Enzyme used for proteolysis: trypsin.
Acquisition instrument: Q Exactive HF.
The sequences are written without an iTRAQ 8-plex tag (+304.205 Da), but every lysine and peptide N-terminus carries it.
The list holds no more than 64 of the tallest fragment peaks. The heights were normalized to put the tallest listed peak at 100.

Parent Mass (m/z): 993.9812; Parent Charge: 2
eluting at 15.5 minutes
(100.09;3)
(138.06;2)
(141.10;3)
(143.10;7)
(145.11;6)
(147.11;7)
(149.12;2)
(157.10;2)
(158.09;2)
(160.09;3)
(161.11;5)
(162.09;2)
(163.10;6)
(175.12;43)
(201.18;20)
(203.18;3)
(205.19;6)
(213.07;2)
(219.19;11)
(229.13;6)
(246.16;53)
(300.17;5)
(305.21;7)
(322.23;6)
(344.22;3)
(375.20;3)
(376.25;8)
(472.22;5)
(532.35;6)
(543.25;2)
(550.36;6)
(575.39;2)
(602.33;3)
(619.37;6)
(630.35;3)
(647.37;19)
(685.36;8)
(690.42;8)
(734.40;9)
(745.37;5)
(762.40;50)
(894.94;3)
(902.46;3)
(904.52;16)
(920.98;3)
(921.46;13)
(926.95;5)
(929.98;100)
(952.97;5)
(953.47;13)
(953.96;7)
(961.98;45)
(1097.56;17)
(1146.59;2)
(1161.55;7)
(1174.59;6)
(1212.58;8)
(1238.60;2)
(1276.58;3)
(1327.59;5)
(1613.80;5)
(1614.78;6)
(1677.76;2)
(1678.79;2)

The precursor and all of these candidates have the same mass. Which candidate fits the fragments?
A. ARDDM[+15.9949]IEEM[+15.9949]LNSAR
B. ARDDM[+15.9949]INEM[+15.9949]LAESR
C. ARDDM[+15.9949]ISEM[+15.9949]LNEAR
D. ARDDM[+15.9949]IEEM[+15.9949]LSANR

Candidate C, ARDDM[+15.9949]ISEM[+15.9949]LNEAR. Totals of matched b and y ions: 6 for A, 5 for B, 9 for C and 5 for D.

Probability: 99%
Interpreted peaks: y1 +R 175.12 | y2 +A 246.16 | y3 +E 375.20 | y5 +LN 602.33 | b1 +A 376.25 | b2 +R 532.35 | b3 +D 647.37 | b4 +D 762.40 | b8 1238.60 | y1-NH3 158.09 | y2-NH3 229.13 | y4-NH3 472.22 | y6-CH4SO 685.36 | y11-CH4SO 1276.58 | b3-NH3 630.35 | b4-NH3 745.37 | a3 619.37 | a4 734.40 | parent-CH4SO++ 961.98 | intact tag 305.21